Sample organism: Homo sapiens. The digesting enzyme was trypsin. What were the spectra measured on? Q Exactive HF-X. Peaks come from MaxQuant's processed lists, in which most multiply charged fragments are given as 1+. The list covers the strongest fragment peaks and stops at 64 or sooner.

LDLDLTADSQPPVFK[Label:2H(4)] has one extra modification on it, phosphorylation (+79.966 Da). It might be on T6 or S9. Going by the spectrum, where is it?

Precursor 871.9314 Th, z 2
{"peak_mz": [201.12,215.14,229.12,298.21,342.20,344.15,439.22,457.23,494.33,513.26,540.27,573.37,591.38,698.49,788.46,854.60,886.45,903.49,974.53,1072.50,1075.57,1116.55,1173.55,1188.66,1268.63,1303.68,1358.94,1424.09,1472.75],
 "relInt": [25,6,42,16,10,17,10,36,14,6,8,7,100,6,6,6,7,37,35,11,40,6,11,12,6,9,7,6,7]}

Evidence: y7 at 886.45 and y9 at 1072.50. Fits S9. Does not fit T6. Position of the modification: S9. Written out: LDLDLTADS[Phospho]QPPVFK[Label:2H(4)].

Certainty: almost certain
Fragment annotation: 201.12 = a2, 215.14 = internal LT, 229.12 = b2, 298.21 = y2, 342.20 = b3, 344.15 = internal DLD, 439.22 = b4-H2O, 457.23 = b4, 494.33 = y4, 591.38 = y5, 788.46 = y7-H3PO4, 886.45 = y7, 903.49 = y8-H3PO4, 974.53 = y9-H3PO4, 1072.50 = y9, 1075.57 = y10-H3PO4, 1173.55 = y10, 1188.66 = y11-H3PO4, 1268.63 = y11-H2O, 1303.68 = y12-H3PO4